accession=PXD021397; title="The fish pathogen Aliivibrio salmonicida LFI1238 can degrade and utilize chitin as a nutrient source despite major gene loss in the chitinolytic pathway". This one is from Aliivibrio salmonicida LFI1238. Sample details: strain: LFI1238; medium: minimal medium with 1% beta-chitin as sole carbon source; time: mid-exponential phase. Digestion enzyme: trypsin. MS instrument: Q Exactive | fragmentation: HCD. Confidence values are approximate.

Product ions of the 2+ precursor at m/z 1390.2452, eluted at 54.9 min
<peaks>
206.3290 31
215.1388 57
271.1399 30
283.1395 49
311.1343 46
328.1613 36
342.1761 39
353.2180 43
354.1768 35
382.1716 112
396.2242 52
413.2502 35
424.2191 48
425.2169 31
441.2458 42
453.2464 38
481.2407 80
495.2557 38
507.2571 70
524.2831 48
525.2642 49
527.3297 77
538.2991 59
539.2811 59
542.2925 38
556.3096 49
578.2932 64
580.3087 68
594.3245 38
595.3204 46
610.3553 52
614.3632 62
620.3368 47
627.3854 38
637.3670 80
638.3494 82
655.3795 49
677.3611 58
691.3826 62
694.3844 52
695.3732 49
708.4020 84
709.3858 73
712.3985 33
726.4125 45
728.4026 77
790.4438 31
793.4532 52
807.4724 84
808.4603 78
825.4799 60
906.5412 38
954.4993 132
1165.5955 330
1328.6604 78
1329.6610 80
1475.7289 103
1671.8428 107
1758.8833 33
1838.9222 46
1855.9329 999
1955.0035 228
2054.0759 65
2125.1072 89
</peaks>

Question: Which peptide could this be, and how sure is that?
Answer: TLIGNGVAVVPSPVFYPNPENSPAALR (prob. 99%)

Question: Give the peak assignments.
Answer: {"215.1388": "b_2", "271.1399": "internal NGV", "328.1613": "internal GNGV", "342.1761": "internal IGNG", "353.2180": "internal PAAL", "413.2502": "y_4-17", "507.2571": "internal PVFY", "527.3297": "y_5", "538.2991": "b_6-18", "539.2811": "b_6-17", "556.3096": "b_6", "614.3632": "y_6", "627.3854": "a_7", "637.3670": "b_7-18", "638.3494": "b_7-17", "655.3795": "b_7", "708.4020": "b_8-18", "709.3858": "b_8-17", "726.4125": "b_8", "728.4026": "y_7", "807.4724": "b_9-18", "808.4603": "b_9-17", "825.4799": "b_9", "906.5412": "b_10-18", "954.4993": "y_9", "1165.5955": "y_11", "1328.6604": "y_12", "1329.6610": "y_12 13C", "1475.7289": "y_13", "1671.8428": "y_15", "1758.8833": "y_16", "1838.9222": "y_17-17", "1855.9329": "y_17", "1955.0035": "y_18", "2054.0759": "y_19", "2125.1072": "y_20"}

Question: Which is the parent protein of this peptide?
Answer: Aminotransferase (VSAL_II0078, B6EQ64), residues 331 to 357.